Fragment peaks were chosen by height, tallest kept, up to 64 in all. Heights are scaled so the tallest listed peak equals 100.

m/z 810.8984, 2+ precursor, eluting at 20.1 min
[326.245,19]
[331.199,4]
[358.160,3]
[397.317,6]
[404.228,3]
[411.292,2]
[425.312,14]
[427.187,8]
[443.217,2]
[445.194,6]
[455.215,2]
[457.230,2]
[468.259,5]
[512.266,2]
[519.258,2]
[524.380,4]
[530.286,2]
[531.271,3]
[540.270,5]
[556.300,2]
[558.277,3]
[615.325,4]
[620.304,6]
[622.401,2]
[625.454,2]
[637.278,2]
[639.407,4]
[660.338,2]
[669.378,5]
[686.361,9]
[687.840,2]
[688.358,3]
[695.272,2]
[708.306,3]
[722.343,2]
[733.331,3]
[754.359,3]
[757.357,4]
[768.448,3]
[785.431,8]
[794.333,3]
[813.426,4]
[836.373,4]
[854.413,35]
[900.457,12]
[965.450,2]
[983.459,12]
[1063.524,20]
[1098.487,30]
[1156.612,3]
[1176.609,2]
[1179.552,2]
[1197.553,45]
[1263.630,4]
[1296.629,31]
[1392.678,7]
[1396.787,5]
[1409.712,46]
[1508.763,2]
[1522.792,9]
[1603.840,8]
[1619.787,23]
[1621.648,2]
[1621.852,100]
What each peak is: 331.199 = y3 | 468.259 = y4 | 615.325 = y5 | 686.361 = y6 | 785.431 = y7 | 900.457 = y8 | 1063.524 = y9 | 1176.609 = y10 | 1263.630 = y11 | 1392.678 = y12 | 754.359 = y13^2 | 358.160 = b3 | 445.194 = b4 | 558.277 = b5 | 836.373 = b7 | 687.840 = y12-18^2 | 427.187 = b4-18 | 540.270 = b5-18 | 530.286 = a5
Candidate: LDESIYDVAFHPSK
Confidence: near certain, 99%
Also possible: none found
Molecular formula: C74H109N17O24 | Calculated mass: 1619.7831 Da | Share of listed intensity explained: 19% | Backbone bonds with an ion: 11 of 13 | Protein's organism: Mus musculus | Neutral mass: 1619.782 Da | Order not shown by the fragments: P12-K14
Likely co-fragmented peptide: VLLVVDEPHTDWAK, 2+, precursor 811.43. Ions: 326.245 = b3 | 404.228 = y3 | 425.312 = b4 | 519.258 = y4 | 524.380 = b5 | 620.304 = y5 | 639.407 = b6 | 768.448 = b7 | 854.413 = y7 | 983.459 = y8 | 1098.487 = y9 | 1197.553 = y10 | 1296.629 = y11 | 1409.712 = y12 | 1522.792 = y13

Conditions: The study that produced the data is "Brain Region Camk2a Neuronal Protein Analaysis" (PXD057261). This sample is of Mus musculus origin. Camk2a+ excitatory neurons in mice were labelled in vivo with a cell-type-specific BONCAT tool (mutant PheRS expressed under Camk2a-Cre), brain regions were dissected, and labelled nascent proteins were enriched and analysed by LC-MS. These runs compare cortex from a BONCAT transgenic mouse with a wild-type background control to identify labelled neuronal proteins. The sample: extract: BONCAT-labelled protein enrichment (DBCO beads). Protein digestion was performed with trypsin. The experiment used timsTOF Pro as its mass spectrometer.